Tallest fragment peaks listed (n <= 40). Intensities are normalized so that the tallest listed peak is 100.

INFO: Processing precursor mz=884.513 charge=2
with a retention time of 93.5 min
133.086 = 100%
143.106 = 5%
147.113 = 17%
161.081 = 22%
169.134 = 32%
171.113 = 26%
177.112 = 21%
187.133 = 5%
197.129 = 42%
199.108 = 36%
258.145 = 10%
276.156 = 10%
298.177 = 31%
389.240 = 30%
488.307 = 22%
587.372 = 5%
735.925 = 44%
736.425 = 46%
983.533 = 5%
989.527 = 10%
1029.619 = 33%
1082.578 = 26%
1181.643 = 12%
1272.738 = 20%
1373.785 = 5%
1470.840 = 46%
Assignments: 147.113 [y1 +K]; 276.156 [y2 +E]; 389.240 [y3 +L]; 488.307 [y4 +V]; 587.372 [y5 +V]; 1029.619 [y9]; 1272.738 [y12 +GSV]; 1373.785 [y13 +T]; 1470.840 [y14 +P]; 735.925 [y14^2]; 197.129 [b2 +VP]; 298.177 [b3 +T]; 1082.578 [b11]; 1181.643 [b12 +V]; 258.145 [y2-H2O]; 169.134 [a2]; 171.113 [PT-CO internal]; 199.108 [PT internal]; 736.425 [y14^2 iso1]
Best candidate: VPTPTGSVTELVVVLEK
Probability correct: 99%
Lower-ranked matches: -
Elemental formula: C80H138N18O26 | Intensity explained: 75% | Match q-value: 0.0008 | Neutral mass: 1767.011 Da | Residues the ladder does not order: V1-P2, G6-V8, T9-L11

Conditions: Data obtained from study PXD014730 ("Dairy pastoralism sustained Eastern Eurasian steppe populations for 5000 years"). Experimental condition: organism: Homo sapiens (ancient); material: dental calculus; extract: demineralized, SP3 protein extraction. Digestion enzyme: trypsin. Spectra were acquired on Q Exactive.